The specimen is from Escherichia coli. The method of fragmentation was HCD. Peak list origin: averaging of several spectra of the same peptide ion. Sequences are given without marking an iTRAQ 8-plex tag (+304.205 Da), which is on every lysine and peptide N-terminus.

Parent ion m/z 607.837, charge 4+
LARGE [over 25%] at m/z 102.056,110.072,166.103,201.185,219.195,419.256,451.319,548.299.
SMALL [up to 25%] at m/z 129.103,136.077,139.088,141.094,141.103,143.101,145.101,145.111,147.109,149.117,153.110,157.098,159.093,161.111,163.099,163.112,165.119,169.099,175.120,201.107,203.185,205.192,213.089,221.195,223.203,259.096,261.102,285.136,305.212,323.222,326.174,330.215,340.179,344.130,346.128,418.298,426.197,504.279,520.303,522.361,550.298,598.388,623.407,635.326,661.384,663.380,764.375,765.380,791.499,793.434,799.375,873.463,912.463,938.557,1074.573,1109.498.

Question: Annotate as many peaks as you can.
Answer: 451.319 y1, 522.361 y2, 623.407 y3, 791.499 y5, 938.557 y6, 419.256 b1, 548.299 b2, 661.384 b3, 873.463 b5, 520.303 a2, 326.174 int LPD, 102.056 Imm-E, 110.072 Imm-H, 305.212 tag ion

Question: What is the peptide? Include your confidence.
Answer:
1. NELPDLVMHHFPATAK - almost certain, 99%